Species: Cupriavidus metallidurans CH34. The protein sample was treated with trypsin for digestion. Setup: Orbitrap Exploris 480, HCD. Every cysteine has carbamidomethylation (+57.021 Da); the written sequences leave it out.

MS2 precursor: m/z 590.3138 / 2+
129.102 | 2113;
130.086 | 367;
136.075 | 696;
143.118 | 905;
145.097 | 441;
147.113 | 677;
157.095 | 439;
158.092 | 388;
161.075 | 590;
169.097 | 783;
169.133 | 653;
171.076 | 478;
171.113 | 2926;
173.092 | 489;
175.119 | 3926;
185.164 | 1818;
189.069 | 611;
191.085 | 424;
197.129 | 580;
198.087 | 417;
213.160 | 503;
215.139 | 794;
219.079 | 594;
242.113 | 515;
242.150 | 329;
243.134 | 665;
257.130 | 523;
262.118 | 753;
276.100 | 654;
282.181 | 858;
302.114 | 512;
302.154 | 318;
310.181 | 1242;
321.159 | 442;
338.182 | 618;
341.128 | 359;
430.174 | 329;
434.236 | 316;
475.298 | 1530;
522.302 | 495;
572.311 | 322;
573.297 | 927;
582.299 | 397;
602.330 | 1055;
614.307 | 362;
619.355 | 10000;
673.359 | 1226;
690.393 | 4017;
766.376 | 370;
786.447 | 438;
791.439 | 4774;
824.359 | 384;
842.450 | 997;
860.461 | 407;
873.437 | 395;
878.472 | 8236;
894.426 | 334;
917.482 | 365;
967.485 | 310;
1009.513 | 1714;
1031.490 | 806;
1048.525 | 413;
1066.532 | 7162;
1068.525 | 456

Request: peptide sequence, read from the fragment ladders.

Precursor m/z 590.3138, charge 2+, neutral mass 1178.613 Da.

From a start of water plus a proton (19.018), the y ions read from the C-terminal end:
y1 175.119: +156.101 = R
y2 338.182: +163.063 = Y
y4 522.302: +184.120 = tentatively A + L/I, order unknown
y5 619.355: +97.053 = P
y6 690.393: +71.038 = A
y7 791.439: +101.046 = T
y8 878.472: +87.033 = S
y9 1009.513: +131.041 = M
y10 1066.532: +57.019 = G
From the last y ion to the whole peptide (MH+): 113.09 = L/I

Reading from the N-terminal end, the b series starts at a proton (1.007):
b2 171.113: +170.106 = tentatively A + V, or G + L/I, order unknown
b3 302.154: +131.041 = M
b? 842.450: +540.296 = an unread stretch
Last b -> MH+ - H2O (whole peptide): 319.16 = tentatively R + Y, order unknown

Result: LGMSTAP[184.120 Da]YR, incomplete where a mass is shown. Any L could be I.

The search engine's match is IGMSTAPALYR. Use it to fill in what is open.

AL weighs 184.121, for the gap of 184.120.
Peptide mass: 1178.612 Da (calculated).

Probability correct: 99%
Fragment ions:
| m/z | ion |
|---|---|
| 136.075 | imm. Y |
| 143.118 | a2 |
| 145.097 | internal-TA-CO |
| 158.092 | y1-NH3 |
| 161.075 | internal-GM-CO |
| 169.097 | internal-AP |
| 171.113 | b2 |
| 173.092 | internal-TA |
| 175.119 | y1 |
| 189.069 | internal-GM |
| 191.085 | internal-MS-CO |
| 219.079 | internal-MS |
| 276.100 | internal-GMS |
| 282.181 | internal-PAL |
| 302.154 | b3 |
| 310.181 | y5^2+ |
| 321.159 | y2-NH3 |
| 338.182 | y2 |
| 434.236 | y3-NH3 |
| 522.302 | y4 |
| 602.330 | y5-NH3 |
| 619.355 | y5 |
| 673.359 | y6-NH3 |
| 690.393 | y6 |
| 791.439 | y7 |
| 842.450 | b9 |
| 860.461 | y8-H2O |
| 878.472 | y8 |
| 1009.513 | y9 |
| 1048.525 | y10-H2O |
| 1066.532 | y10 |